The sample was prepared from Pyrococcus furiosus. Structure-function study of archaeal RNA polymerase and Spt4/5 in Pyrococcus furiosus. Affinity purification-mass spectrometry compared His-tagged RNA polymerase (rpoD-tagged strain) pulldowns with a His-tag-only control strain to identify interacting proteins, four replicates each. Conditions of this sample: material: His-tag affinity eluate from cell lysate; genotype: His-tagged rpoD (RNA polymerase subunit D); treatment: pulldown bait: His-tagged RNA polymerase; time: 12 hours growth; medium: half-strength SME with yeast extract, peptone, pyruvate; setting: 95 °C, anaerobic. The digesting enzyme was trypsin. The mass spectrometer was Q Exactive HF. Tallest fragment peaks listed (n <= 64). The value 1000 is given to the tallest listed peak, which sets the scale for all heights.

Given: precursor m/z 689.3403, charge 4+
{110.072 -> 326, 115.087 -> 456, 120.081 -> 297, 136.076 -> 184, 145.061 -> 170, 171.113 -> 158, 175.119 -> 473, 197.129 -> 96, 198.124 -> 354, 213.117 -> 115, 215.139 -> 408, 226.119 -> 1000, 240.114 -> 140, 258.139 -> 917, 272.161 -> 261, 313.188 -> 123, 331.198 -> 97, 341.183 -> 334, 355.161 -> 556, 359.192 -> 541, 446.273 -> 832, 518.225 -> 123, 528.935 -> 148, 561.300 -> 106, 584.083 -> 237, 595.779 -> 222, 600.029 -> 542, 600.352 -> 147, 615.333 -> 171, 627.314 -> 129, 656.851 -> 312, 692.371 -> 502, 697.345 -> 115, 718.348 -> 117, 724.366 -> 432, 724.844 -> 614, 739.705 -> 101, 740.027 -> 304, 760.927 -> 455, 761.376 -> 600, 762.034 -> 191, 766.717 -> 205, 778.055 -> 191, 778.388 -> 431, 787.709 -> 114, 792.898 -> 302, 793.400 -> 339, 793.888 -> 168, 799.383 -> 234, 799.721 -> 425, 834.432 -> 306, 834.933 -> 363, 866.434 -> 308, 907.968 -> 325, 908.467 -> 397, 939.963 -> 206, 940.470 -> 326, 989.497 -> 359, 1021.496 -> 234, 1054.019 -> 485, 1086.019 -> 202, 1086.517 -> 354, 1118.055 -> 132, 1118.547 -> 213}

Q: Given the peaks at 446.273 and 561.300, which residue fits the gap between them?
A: The spacing of 115.027 matches aspartate (D), whose residue mass is 115.027.

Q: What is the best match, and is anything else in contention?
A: SGLTPQEYFFHAM[Oxidation]GGREGLVDTAVR
Conf.: almost certain, 99%

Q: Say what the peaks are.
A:
y1 175.119
y4 446.273
y5 561.300
y12 2+ 615.333
y14 2+ 724.366
y15 2+ 792.898
y15 3+ 528.935
y16 2+ 866.434
y17 2+ 939.963
y18 2+ 1021.496
y19 2+ 1086.019
y21 3+ 799.383
b2 145.061
b4 359.192
y14-CH4SO 2+ 692.371
y16-CH4SO 2+ 834.432
y17-CH4SO 2+ 907.968
y18-CH4SO 2+ 989.497
y19-CH4SO 2+ 1054.019
b4-H2O 341.183
a4 331.198
int(GLT) 272.161
int(PQE) 355.161
int(PQEY) 518.225
H immonium 110.072
F immonium 120.081
Y immonium 136.076
y15 2+ iso1 793.400
y21 3+ iso1 799.721
y16-CH4SO 2+ iso1 834.933
y17-CH4SO 2+ iso1 908.467
y17 2+ iso1 940.470
y19 2+ iso1 1086.517

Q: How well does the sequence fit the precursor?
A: Calculation gives m/z 689.3381, hence an error of +3.2 ppm.

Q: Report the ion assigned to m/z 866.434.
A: m/z 866.434 is due to y16 2+, that is, the last 16 residues (FHAMGGREGLVDTAVR), charge 2+.